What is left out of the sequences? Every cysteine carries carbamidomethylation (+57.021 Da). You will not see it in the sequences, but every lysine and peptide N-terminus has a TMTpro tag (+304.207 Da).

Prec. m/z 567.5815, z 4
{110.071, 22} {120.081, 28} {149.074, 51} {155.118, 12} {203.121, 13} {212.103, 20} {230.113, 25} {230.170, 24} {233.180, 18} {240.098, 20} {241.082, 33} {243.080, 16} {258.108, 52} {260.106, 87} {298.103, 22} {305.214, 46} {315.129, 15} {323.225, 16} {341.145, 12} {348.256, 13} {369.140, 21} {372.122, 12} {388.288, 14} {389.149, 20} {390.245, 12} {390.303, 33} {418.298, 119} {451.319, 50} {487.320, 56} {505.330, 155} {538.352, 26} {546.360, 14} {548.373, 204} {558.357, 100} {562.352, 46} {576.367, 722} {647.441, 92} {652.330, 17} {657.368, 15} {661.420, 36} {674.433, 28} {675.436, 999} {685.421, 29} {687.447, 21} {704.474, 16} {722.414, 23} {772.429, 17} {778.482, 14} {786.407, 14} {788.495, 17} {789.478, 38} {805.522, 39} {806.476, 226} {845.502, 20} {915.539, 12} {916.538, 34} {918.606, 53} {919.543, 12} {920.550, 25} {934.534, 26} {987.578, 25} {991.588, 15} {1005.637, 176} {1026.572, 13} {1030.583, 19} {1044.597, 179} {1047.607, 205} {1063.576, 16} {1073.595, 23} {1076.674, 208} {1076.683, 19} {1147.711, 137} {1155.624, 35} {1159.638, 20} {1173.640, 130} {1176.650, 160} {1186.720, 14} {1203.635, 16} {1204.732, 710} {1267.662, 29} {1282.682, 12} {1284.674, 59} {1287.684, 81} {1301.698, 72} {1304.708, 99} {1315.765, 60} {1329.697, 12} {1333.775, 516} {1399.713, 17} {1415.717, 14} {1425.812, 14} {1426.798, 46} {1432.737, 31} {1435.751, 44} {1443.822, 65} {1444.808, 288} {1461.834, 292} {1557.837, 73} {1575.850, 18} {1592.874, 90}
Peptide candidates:
  ISAVMQEGAASLTRPK (prob. 99%)
Mods: only the fixed ones
Monoisotopic mass: 2266.2964 Da
Error: +0.2 ppm
Share of listed intensity explained: 73%
Source protein: Rho GTPase activating protein 32 (Arhgap32, A0ABK0LN08)
Protein's organism: Rattus norvegicus
Observed mass: 2266.297 Da
Order not fixed by the main ion series: none
Identified fragments: 451.319 (y1); 548.373 (y2); 704.474 (y3); 805.522 (y4); 918.606 (y5); 1005.637 (y6); 1076.674 (y7); 1147.711 (y8); 1204.732 (y9); 1333.775 (y10); 1461.834 (y11); 1592.874 (y12); 418.298 (b1); 505.330 (b2); 576.367 (b3); 675.436 (b4); 806.476 (b5); 934.534 (b6); 1063.576 (b7); 687.447 (y3-NH3); 788.495 (y4-NH3); 1186.720 (y9-H2O); 1315.765 (y10-H2O); 1443.822 (y11-H2O); 1444.808 (y11-NH3); 722.414 (y11-H2O++); 1575.850 (y12-NH3); 487.320 (b2-H2O); 558.357 (b3-H2O); 390.303 (a1); 647.441 (a4); 778.482 (a5); 212.103 (int AAS-H2O); 230.113 (int AAS); 240.098 (int QE-H2O); 258.108 (int QE); 260.106 (int MQ); 315.129 (int QEG); 389.149 (int MQE); 305.214 (intact tag)

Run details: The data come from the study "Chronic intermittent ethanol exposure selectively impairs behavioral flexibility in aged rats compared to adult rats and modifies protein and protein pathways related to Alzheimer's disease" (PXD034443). The sample comes from Rattus norvegicus. Sample conditions: material: hippocampus; time: aged (70 weeks old at start); tmt mix: ethanol gavage and water gavage rats; fraction: 16. For digestion, trypsin was used. Spectra were acquired on Q Exactive HF.